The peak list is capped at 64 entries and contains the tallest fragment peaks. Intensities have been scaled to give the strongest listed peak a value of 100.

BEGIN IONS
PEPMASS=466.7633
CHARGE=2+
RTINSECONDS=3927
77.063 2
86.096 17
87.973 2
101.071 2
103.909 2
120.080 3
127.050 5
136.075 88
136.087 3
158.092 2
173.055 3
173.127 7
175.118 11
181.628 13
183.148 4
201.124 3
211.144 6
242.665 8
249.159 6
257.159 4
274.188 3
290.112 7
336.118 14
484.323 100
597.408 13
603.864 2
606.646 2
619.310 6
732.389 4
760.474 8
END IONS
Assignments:
86.096	immonium L/I
136.075	immonium Y
158.092	y1-NH3
173.055	b2
175.118	y1
183.148	internal LP-CO
211.144	internal LP
242.665	y4++
257.159	y2-NH3
274.188	y2
336.118	b3
484.323	y4
597.408	y5
760.474	y6
Ranking: {"GDYLPIVR": "99%"}
Bonds covered: 5 of 7 | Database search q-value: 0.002 | Measured neutral mass: 931.512 Da

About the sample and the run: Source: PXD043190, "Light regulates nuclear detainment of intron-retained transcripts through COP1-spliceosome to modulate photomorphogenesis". The sample derives from Arabidopsis thaliana. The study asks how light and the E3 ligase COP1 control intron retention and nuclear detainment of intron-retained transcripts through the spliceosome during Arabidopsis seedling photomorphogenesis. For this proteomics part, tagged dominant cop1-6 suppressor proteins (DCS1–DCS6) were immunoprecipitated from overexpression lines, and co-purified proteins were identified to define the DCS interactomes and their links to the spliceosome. Recorded for this sample: genotype: DCS1 overexpression (YFP tag); treatment: immunoprecipitation bait DCS1 (YFP tag). Protease used: trypsin. The fragmentation method was HCD, and the measurements were made on Orbitrap Fusion.